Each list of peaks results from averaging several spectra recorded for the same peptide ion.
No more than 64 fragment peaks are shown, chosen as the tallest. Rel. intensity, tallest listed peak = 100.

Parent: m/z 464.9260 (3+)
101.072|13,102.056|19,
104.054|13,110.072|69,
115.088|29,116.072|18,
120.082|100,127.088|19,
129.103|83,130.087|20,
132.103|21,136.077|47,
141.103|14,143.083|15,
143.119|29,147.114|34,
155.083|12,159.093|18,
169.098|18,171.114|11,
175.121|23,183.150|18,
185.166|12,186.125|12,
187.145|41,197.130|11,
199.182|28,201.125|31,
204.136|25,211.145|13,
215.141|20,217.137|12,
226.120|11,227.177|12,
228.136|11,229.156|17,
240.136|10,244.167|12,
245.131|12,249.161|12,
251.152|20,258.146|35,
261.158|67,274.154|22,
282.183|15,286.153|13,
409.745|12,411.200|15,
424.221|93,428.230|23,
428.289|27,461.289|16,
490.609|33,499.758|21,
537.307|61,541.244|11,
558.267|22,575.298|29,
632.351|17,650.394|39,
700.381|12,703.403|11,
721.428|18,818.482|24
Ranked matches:
1) AANK(carb)FPAIIYGGK (0.65)
2) (carb)-AANKFPAIIYGGK (0.35)
These differ only in where the modification sits.
Protein: Large ribosomal subunit protein bL25 (rplY, P68919); Protein positions: 22-34
Interpreted peaks for the leading candidate:
immonium F 120.082
y4 424.221
y1-H2O 129.103
y3 261.158
y5 537.307
immonium Y 136.077
y6 650.394
y1 147.114
b5 575.298
a2 115.088
internal II-CO 199.182
y2 204.136
y8 818.482
b4 428.230
b5-NH3 558.267
y1-NH3 130.087
y7 721.428
internal PA 169.098
b4-NH3 411.200
b2 143.083
internal PAI 282.183
internal PA-CO 141.103
internal NK(carb) 286.153
y2-H2O 186.125
y8 2+ 409.745
internal FP-CO 217.137
internal FP 245.131
internal II 227.177

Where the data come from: The biological source of the sample is Escherichia coli. The fragments were produced by HCD.